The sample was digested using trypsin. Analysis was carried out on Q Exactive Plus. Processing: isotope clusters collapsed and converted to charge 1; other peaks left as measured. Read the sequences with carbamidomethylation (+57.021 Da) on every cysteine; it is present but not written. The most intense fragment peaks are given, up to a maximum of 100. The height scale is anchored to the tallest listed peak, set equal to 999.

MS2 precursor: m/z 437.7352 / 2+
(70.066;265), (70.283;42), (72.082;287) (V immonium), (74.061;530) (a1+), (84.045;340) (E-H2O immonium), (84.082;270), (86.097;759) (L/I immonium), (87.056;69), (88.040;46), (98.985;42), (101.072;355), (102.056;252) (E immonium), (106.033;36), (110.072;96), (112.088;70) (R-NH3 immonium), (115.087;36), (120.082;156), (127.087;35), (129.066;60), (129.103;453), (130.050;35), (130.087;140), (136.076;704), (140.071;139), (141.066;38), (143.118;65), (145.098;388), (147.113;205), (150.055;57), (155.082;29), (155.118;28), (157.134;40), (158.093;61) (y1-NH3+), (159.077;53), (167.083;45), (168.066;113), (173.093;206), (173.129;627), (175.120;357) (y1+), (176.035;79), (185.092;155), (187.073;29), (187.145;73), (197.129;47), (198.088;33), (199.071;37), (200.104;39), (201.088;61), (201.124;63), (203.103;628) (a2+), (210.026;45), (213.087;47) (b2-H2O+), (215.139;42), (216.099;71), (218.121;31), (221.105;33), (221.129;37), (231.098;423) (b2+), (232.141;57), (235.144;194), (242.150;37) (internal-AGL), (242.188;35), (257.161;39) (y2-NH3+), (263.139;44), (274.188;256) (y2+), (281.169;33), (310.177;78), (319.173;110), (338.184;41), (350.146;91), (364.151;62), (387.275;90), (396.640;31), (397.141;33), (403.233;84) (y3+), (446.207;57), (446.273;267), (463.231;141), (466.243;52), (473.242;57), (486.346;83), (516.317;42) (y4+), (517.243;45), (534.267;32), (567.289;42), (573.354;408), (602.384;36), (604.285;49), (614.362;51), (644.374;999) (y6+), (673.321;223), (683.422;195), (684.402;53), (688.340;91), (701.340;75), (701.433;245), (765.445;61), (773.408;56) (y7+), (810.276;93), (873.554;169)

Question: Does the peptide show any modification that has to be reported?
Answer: Nope.

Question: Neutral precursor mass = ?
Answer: Taking the proton mass 1.00728 off the m/z and then multiplying by 2 gives 873.456 Da.

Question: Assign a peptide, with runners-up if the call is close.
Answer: TEAGLEVR 99%

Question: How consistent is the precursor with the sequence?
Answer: The theoretical value, m/z 437.7351, yields a relative error of +0.3 ppm.

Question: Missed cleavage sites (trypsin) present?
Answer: None present.